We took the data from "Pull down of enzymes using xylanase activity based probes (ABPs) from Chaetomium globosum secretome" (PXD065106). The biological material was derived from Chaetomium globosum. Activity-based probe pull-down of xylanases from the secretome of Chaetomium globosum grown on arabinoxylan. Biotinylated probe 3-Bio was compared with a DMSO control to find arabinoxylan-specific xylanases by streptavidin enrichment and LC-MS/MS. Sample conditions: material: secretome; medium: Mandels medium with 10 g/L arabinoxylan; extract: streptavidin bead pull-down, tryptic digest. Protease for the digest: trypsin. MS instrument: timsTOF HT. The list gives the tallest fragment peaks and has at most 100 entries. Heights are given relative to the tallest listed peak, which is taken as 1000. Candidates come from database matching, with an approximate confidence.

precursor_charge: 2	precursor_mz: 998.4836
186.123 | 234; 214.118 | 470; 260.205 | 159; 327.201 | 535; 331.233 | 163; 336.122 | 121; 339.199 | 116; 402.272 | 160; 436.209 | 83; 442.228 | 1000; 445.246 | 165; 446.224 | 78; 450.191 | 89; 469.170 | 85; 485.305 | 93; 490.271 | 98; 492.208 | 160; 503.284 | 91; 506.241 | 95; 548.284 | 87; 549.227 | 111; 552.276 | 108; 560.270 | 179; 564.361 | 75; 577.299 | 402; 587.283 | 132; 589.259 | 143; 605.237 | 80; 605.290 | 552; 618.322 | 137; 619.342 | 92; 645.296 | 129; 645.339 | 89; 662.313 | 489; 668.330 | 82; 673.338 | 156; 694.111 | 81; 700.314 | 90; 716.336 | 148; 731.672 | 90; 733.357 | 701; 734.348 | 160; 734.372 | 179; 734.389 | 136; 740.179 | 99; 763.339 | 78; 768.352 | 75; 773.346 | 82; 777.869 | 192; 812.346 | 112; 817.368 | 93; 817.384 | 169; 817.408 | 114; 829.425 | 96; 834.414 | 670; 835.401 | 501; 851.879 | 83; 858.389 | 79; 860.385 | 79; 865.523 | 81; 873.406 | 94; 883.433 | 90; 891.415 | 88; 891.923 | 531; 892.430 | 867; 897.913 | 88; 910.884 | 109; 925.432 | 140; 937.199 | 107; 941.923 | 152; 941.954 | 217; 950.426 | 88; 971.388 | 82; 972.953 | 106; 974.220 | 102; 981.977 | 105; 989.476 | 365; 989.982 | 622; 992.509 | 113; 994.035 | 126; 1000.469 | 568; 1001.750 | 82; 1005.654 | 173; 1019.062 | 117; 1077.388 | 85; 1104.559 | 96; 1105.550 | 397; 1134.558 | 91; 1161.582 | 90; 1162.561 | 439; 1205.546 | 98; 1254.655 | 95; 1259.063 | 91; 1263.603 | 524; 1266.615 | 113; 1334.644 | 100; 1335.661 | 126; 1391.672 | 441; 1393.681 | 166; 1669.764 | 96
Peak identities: none made
Top hit: no confident match
Measured neutral mass: 1994.953 Da